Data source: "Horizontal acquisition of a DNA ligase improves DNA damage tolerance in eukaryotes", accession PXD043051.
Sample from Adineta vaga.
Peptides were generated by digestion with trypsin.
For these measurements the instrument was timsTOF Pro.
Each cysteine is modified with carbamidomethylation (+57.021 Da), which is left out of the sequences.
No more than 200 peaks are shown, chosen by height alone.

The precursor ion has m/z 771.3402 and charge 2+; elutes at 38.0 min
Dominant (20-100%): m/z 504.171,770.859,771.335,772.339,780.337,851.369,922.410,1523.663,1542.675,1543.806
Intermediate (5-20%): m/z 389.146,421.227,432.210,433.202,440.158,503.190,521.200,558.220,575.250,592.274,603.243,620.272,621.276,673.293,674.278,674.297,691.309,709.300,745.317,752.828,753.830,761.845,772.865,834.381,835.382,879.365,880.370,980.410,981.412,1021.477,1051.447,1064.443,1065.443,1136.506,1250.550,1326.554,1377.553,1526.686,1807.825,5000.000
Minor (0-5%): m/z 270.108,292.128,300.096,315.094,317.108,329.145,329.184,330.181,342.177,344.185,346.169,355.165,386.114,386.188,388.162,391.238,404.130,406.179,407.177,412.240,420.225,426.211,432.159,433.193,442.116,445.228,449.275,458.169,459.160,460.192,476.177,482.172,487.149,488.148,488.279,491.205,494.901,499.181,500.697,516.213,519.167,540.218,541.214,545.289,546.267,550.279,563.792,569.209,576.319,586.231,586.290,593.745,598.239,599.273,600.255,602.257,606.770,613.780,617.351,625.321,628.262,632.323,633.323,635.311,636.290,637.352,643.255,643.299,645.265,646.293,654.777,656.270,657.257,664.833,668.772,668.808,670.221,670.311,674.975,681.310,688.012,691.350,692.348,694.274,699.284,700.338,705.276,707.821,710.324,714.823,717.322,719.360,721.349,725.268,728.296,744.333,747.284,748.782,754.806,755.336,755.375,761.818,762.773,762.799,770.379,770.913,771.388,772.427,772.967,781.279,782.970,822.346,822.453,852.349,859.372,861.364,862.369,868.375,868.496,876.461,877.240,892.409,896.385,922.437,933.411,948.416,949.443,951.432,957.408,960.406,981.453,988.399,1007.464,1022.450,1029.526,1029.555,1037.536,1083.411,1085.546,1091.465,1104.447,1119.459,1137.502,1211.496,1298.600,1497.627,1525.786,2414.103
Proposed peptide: QYNDVAAACEWSK, very strong, 99%
PTMs: only the fixed ones
Formula: C66H96N18O23S
Theoretical neutral mass: 1540.6616 Da
Precursor mass error: +2.7 ppm
Explained intensity: 36%
Measured neutral mass: 1540.666 Da
Stretches of unproven order: Q1-Y2, C9-E10, W11-K13
Fragment matches: y3 = 420.225; y5 = 709.300; y6 = 780.337; y7 = 851.369; y8 = 922.410; y9 = 1021.477; y10 = 1136.506; y11 = 1250.550; b2 = 292.128; b4 = 521.200; b5 = 620.272; b6 = 691.309; b3-H2O = 388.162; b3-NH3 = 389.146; b4-H2O = 503.190; b4-NH3 = 504.171; b5-H2O = 602.257; b5-NH3 = 603.243; b6-H2O = 673.293; b6-NH3 = 674.278; b7-H2O = 744.333; b7-NH3 = 745.317; b10-H2O = 1104.447; b12-H2O = 1377.553; a5 = 592.274; precursor²⁺ = 771.335; internal-NDV = 329.145; internal-AACE = 432.159; b5 iso1 = 621.276; b6-H2O iso1 = 674.297; y10 iso1 = 1137.502
Further peaks fit a co-eluting peptide: LTNFDNDSSIPCR, 2+, precursor 769.85. Ions: b3 = 329.184; y4 = 545.289; y5 = 632.323; y7 = 834.381; y8 = 948.416